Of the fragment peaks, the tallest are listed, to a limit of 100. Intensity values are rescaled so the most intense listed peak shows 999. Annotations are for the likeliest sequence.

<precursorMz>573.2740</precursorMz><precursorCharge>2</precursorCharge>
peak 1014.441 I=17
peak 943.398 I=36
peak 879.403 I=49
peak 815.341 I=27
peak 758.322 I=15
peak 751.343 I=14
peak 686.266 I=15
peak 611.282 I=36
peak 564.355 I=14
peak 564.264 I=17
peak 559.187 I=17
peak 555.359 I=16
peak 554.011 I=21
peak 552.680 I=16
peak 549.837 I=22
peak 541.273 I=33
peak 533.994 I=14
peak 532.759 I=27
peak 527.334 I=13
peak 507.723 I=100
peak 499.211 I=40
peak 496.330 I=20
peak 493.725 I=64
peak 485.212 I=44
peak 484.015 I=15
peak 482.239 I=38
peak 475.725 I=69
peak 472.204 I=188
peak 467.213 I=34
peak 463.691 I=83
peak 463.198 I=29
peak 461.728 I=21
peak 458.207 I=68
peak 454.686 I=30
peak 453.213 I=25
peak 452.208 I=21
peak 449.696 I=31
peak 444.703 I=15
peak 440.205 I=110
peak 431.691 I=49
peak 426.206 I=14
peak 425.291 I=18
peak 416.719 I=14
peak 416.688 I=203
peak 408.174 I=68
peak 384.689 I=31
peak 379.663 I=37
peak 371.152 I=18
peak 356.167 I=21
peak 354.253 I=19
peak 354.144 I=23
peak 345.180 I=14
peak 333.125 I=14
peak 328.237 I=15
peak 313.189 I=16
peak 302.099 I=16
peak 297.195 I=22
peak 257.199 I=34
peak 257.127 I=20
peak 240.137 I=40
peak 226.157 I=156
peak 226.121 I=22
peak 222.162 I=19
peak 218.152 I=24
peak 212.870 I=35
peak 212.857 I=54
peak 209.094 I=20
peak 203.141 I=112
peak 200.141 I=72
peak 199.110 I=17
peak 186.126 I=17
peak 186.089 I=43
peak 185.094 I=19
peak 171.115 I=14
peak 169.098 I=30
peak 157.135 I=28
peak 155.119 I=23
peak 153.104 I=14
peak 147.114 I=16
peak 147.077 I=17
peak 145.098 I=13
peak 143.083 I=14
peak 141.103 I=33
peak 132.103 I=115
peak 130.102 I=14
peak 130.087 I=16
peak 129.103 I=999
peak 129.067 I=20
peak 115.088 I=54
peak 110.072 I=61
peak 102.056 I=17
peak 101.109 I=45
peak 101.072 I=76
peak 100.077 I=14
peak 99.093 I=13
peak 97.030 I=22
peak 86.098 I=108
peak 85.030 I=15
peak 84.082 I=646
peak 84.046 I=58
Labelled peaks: 132.10 is y1, 203.14 is y2, 444.70 is y8++, 345.18 is b3, 482.24 is b4, 611.28 is b5, 758.32 is b6, 379.66 is b6++, 815.34 is b7, 408.17 is b7++, 943.40 is b8, 472.20 is b8++, 1014.44 is b9, 507.72 is b9++, 313.19 is y3-H2O, 240.14 is b2-H2O, 371.15 is b6-NH3++, 751.34 is b7-CH4SO, 879.40 is b8-CH4SO, 463.20 is b8-H2O++, 463.69 is b8-NH3++, 499.21 is b9-NH3++, 101.11 is a1, 541.27 is precursor-CH4SO++, 564.26 is precursor-H2O++, 257.13 is internal-GQA, 333.13 is internal-M[Oxidation]GQ, 354.14 is internal-ESH, 84.05 is Imm-E-H2O, 84.08 is Imm-K-NH3, 86.10 is Imm-L/I, 101.07 is Imm-Q, 102.06 is Imm-E, 110.07 is Imm-H
Peptide call: KESHEM[Oxidation]GQAL
Match probability: 99%
Modifications: oxidation on M6
Calculated monoisotopic mass: 1144.5183 Da
Error: +13.2 ppm
Matched intensity: 42%
Backbone bonds with an ion: 8 of 9
Protein: Sperm-associated antigen 5 (SPAG5, Q96R06)
Taxon: Homo sapiens
Stretches of unproven order: K1-E2

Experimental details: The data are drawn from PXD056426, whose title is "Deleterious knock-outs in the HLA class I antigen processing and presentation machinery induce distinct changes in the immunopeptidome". The sample material stems from Homo sapiens. Conditions of this sample: strain: HAP1; material: cultured cells; extract: HLA class I immunopeptides (W6/32 immunoprecipitation). Undigested sample; no protease applied. The fragmentation method was HCD, and the measurements were made on Q Exactive HF.